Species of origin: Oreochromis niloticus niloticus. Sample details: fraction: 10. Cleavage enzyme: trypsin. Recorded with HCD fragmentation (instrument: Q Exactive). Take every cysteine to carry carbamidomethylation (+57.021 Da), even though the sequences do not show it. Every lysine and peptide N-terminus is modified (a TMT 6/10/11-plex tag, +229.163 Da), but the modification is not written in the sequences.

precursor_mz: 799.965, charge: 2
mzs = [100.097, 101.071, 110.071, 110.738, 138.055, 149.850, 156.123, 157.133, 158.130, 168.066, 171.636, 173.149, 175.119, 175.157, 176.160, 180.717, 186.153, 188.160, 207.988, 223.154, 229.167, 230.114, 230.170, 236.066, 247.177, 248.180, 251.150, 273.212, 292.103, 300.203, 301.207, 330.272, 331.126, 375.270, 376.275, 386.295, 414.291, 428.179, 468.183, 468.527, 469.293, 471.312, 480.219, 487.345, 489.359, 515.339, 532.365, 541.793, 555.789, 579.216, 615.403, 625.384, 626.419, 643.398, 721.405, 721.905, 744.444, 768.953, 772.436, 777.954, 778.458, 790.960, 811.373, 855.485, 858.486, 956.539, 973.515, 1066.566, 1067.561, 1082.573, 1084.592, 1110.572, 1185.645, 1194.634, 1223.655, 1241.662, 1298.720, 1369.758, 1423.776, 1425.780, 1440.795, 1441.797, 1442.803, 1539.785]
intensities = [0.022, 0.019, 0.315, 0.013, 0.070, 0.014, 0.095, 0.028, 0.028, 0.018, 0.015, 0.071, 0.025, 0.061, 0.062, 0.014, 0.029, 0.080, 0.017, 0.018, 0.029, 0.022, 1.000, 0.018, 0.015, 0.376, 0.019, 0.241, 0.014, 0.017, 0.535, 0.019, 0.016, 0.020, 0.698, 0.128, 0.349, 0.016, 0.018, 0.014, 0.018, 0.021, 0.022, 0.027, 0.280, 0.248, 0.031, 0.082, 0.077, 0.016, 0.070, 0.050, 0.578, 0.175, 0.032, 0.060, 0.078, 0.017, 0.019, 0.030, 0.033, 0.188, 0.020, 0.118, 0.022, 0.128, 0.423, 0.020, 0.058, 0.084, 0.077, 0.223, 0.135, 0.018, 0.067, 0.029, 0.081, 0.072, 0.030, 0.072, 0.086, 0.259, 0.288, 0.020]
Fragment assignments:
mz,ion
376.28,y1 +K
489.36,y2 +I
626.42,y3 +H
855.49,y6 +GGD
956.54,y7 +T
1084.59,y8 +Q
1185.65,y9 +T
1298.72,y10 +L
301.21,b1 +A
414.29,b2 +L
515.34,b3 +T
643.40,b4 +Q
744.44,b5 +T
858.49,b7 +GG
973.52,b8 +D
1110.57,b9 +H
555.79,b9^2+
1223.66,b10 +I
1067.56,y8-NH3
625.38,b4-H2O
273.21,a1
386.30,a2
487.35,a3
615.40,a4
1082.57,a9
790.96,precursor-H2O^2+
223.15,int HI-CO
230.11,int TQ
251.15,int HI
331.13,int TGGD
101.07,immonium Q
110.07,immonium H
230.17,tag ion
Candidates, best first:
  ALTQTGGDHIK (0.99)
Mods: only the fixed ones
Bond coverage: 9 of 10
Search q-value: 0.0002
Source protein: Filamin A (flna, I3KN85)
Position in protein: 1193-1203
Order not fixed by the main ion series: none